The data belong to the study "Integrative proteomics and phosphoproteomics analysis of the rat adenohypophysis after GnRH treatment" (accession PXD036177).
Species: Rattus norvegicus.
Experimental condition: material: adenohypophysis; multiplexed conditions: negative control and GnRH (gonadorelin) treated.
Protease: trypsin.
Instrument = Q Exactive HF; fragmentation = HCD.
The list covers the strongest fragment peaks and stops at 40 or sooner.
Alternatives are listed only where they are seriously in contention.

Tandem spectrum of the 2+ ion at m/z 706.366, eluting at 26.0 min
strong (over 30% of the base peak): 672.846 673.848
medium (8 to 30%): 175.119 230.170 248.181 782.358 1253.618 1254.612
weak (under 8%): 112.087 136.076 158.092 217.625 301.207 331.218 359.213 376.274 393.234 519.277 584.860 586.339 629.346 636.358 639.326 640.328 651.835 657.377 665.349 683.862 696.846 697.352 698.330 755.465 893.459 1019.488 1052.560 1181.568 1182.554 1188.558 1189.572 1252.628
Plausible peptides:
1) [TMT6plex]-YGSVQEIC[Carbamidomethyl]AR (medium)
Assignments: {"immonium R-NH3": 112.087, "immonium Y": 136.076, "y1-NH3": 158.092, "y1": 175.119, "intact tag": 230.170, "b1": 393.234, "y4": 519.277, "b4": 636.358, "b6": 893.459, "y9": 1019.488}